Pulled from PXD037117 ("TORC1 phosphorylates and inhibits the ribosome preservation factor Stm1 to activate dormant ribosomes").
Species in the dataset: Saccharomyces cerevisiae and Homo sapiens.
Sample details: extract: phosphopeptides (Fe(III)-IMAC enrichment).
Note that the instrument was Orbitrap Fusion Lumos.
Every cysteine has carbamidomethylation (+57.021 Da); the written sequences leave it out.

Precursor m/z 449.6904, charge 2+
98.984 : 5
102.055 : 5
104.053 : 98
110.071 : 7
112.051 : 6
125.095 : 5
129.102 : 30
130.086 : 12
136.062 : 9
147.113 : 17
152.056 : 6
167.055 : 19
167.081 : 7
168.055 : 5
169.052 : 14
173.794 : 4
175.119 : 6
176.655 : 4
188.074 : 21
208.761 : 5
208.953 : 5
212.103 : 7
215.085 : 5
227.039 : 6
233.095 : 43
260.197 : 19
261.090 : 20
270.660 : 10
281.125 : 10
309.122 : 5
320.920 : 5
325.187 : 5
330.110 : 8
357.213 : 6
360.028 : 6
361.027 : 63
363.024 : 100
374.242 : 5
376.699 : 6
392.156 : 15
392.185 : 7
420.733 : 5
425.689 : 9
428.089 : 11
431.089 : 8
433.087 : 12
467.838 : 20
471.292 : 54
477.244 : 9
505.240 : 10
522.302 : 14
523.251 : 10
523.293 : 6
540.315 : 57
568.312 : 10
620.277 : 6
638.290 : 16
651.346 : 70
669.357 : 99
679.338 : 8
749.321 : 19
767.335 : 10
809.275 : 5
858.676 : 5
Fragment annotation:
  147.113 y1 +K
  260.197 y2 +L
  374.242 y3 +N
  471.292 y4 +P
  638.290 y5 +S(+79.97)
  767.335 y6 +E
  261.090 b2 +ME
  428.089 b3 +S(+79.97)
  129.102 y1-H2O
  130.086 y1-NH3
  357.213 y3-NH3
  540.315 y5-H3PO4
  620.277 y5-H2O
  270.660 y5-H3PO4 2+
  669.357 y6-H3PO4
  749.321 y6-H2O
  330.110 b3-H3PO4
  233.095 a2
  212.103 internal PN
  325.187 internal PNL
  102.055 immonium E
  104.053 immonium M
Candidate sequences: {"MES(+79.97)PNLK": "almost certain"}
Chemical formula: C34H60N9O15PS
Calculated monoisotopic mass: 897.3667 Da
Mass error: -0.5 ppm
Matched intensity: 50%
Bond coverage: 6 of 6